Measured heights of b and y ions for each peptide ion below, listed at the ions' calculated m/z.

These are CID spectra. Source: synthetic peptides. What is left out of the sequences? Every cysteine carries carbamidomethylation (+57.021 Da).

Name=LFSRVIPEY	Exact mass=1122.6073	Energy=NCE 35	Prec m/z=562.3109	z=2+
#mz	norm. int.	Ion
182.081	0.02	y1
261.160	0.01	b2
302.184	0.01	b5++
311.124	0.01	y2
348.192	0.01	b3
358.726	0.01	b6++
407.253	0.03	b7++
408.177	0.89	y3
471.774	0.07	b8++
504.293	0.01	b4
505.769	0.01	y8++
521.261	0.02	y4
603.361	0.02	b5
620.329	0.01	y5
716.445	1.00	b6
776.430	0.01	y6
813.498	0.01	b7
863.462	0.04	y7
942.541	0.08	b8
1010.531	0.01	y8

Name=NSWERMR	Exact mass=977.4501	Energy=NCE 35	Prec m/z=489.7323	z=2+
#mz	norm. int.	Ion
175.119	0.36	y1
202.082	0.16	b2
296.155	0.03	y4++
306.159	0.33	y2
337.156	0.03	b5++
388.162	0.34	b3
389.195	0.41	y5++
402.677	0.08	b6++
432.711	0.49	y6++
462.261	1.00	y3
517.204	0.12	b4
591.303	0.18	y4
673.305	0.29	b5
777.382	0.17	y5
804.346	0.48	b6
864.414	0.01	y6

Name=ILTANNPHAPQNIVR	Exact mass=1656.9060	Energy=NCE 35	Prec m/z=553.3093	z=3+
#mz	norm. int.	Ion
175.119	0.03	y1
194.139	0.01	y3++
227.175	0.92	b2
251.161	0.02	y4++
274.187	0.03	y2
315.190	0.01	y5++
328.223	0.15	b3
363.716	0.32	y6++
387.271	0.04	y3
399.235	0.24	y7++
399.260	0.24	b4
431.233	0.02	b8++
466.751	0.18	b9++
467.764	0.31	y8++
501.314	0.09	y4
513.303	0.10	b5
516.291	0.82	y9++
573.312	0.15	y10++
579.307	0.01	b11++
627.346	0.09	b6
629.373	0.07	y5
636.328	0.03	b12++
692.870	0.03	b13++
724.399	0.01	b7
726.426	0.83	y6
742.404	0.03	b14++
772.918	1.00	y14++
797.463	0.24	y7
861.458	0.03	b8
932.495	0.02	b9
934.522	0.02	y8
1031.574	0.02	y9
1157.606	0.01	b11
1384.733	0.01	b13

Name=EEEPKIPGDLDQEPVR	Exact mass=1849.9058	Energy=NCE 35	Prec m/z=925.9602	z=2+
#mz	norm. int.	Ion
371.240	0.03	y3
388.135	0.01	b3
485.188	0.01	b4
486.243	0.01	y8++
498.238	0.01	b9++
500.283	0.01	y4
554.780	0.01	b10++
563.280	0.01	y10++
612.293	0.01	b11++
613.283	0.03	b5
619.822	0.01	y11++
628.341	0.15	y5
676.322	0.01	b12++
683.870	0.01	y12++
726.367	0.22	b6
732.396	0.33	y13++
740.844	0.01	b13++
743.368	0.02	y6
789.370	0.01	b14++
796.918	0.03	y14++
823.420	0.01	b7
856.452	0.16	y7
861.439	0.05	y15++
880.441	0.01	b8
971.479	0.01	y8
995.468	0.07	b9
1028.501	0.02	y9
1108.552	0.01	b10
1125.553	1.00	y10
1223.579	0.07	b11
1238.638	0.09	y11
1351.638	0.01	b12
1366.733	0.01	y12
1463.785	0.02	y13
1480.680	0.01	b13
1577.733	0.01	b14
1592.828	0.01	y14
1676.801	0.01	b15

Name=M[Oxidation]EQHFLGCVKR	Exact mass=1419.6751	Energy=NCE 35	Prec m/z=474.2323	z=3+
#mz	norm. int.	Ion
152.111	0.01	y2++
175.119	0.11	y1
271.605	0.01	b4++
277.085	0.09	b2
281.660	0.10	y4++
303.214	0.13	y2
310.171	0.35	y5++
345.139	0.13	b5++
366.713	0.15	y6++
402.282	0.26	y3
405.144	0.12	b3
430.192	0.07	b7++
440.247	0.59	y7++
508.777	1.00	y8++
510.207	0.12	b8++
542.203	0.17	b4
559.742	0.05	b9++
562.313	0.16	y4
572.806	0.52	y9++
619.334	0.83	y5
623.789	0.05	b10++
637.327	0.36	y10++
689.271	0.17	b5
732.419	0.19	y6
802.355	0.10	b6
859.377	0.04	b7
879.487	0.08	y7
1016.546	0.01	y8
1019.407	0.02	b8
1118.476	0.02	b9

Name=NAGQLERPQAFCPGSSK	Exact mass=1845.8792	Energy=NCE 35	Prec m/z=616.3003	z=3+
#mz	norm. int.	Ion
186.087	0.04	b2
234.145	0.01	y2
238.129	0.01	y5++
243.109	0.03	b3
318.145	0.01	y6++
321.177	0.01	y3
371.167	0.07	b4
378.198	0.01	y4
385.201	0.02	b7++
427.197	0.01	y8++
475.251	0.05	y5
484.251	0.09	b5
491.227	0.02	y9++
533.275	0.03	b10++
606.810	0.54	b11++
613.294	0.01	b6
617.803	0.01	y11++
635.282	0.03	y6
682.325	0.42	y12++
686.825	0.06	b12++
735.351	0.02	b13++
738.867	0.65	y13++
769.395	0.06	b7
782.350	0.12	y7
802.896	0.25	y14++
807.378	0.05	b15++
831.407	1.00	y15++
853.387	0.04	y8
866.448	0.04	b8
866.925	0.04	y16++
981.446	0.01	y9
994.506	0.01	b9
1065.544	0.01	b10
1078.499	0.02	y10
1212.612	0.01	b11

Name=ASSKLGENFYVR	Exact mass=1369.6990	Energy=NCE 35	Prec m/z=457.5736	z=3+
#mz	norm. int.	Ion
159.076	0.11	b2
175.119	0.02	y1
219.129	0.03	y3++
244.147	0.01	b5++
246.108	0.01	b3
274.187	0.11	y2
292.663	0.03	y4++
337.179	0.01	b7++
349.685	0.07	y5++
374.203	0.01	b4
394.201	0.05	b8++
414.206	0.02	y6++
437.251	0.47	y3
467.735	0.07	b9++
487.287	0.01	b5
499.259	0.06	y8++
544.309	0.01	b6
549.267	0.07	b10++
563.306	0.04	y9++
584.319	0.10	y4
598.801	0.09	b11++
606.822	1.00	y10++
650.338	0.36	y11++
673.352	0.05	b7
698.362	0.03	y5
787.394	0.07	b8
884.426	0.01	y7
934.463	0.02	b9
997.510	0.01	y8

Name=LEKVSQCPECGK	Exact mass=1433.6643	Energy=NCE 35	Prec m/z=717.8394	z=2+
#mz	norm. int.	Ion
204.134	0.01	y2
243.134	0.02	b2
343.198	0.01	b6++
364.165	0.12	y3
371.229	0.07	b3
375.649	0.01	y6++
423.213	0.01	b7++
439.678	0.01	y7++
470.297	0.37	b4
471.739	0.08	b8++
483.194	0.01	y8++
493.208	0.02	y4
532.729	0.01	y9++
536.261	0.01	b9++
557.329	0.06	b5
590.260	0.41	y5
596.776	0.81	y10++
616.276	0.01	b10++
644.787	0.01	b11++
661.297	0.11	y11++
685.388	0.18	b6
750.291	0.29	y6
845.419	0.15	b7
878.349	0.11	y7
942.471	0.01	b8
965.382	1.00	y8
1064.450	0.43	y9
1071.514	0.09	b9
1192.545	0.06	y10
1231.545	0.05	b10
1288.566	0.02	b11
1321.588	0.01	y11

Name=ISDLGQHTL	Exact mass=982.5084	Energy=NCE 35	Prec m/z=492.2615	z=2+
#mz	norm. int.	Ion
201.123	0.35	b2
233.150	0.05	y2
316.150	0.42	b3
334.690	0.02	y6++
370.208	0.45	y3
376.190	0.03	b7++
392.203	0.06	y7++
426.714	0.31	b8++
429.234	0.31	b4
435.719	0.19	y8++
486.256	0.06	b5
498.267	0.02	y4
555.289	1.00	y5
614.314	0.11	b6
668.373	0.28	y6
751.373	0.08	b7
783.400	0.91	y7
852.421	0.12	b8
870.432	0.39	y8

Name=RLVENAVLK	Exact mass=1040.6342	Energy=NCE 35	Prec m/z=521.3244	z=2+
#mz	norm. int.	Ion
147.113	0.02	y1
215.655	0.02	y4++
249.655	0.01	b4++
260.197	0.32	y2
270.192	0.01	b2
272.676	0.01	y5++
359.265	0.05	y3
369.261	0.05	b3
386.732	0.01	y7++
430.302	0.02	y4
448.272	0.02	b8++
498.303	0.14	b4
544.345	0.09	y5
612.346	0.13	b5
673.388	0.02	y6
683.383	0.53	b6
772.456	0.03	y7
782.452	1.00	b7
885.540	0.05	y8
895.536	0.70	b8

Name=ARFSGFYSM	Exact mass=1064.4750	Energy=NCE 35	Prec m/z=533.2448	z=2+
#mz	norm. int.	Ion
150.058	0.01	y1
228.146	0.02	b2
237.090	0.56	y2
260.137	0.01	b5++
333.672	0.01	b6++
375.214	0.03	b3
400.154	0.31	y3
415.203	0.06	b7++
458.719	0.55	b8++
462.246	0.05	b4
497.726	0.01	y8++
519.267	0.05	b5
547.222	0.02	y4
604.244	0.03	y5
666.336	0.46	b6
691.276	0.02	y6
829.399	1.00	b7
838.344	0.08	y7
916.431	0.57	b8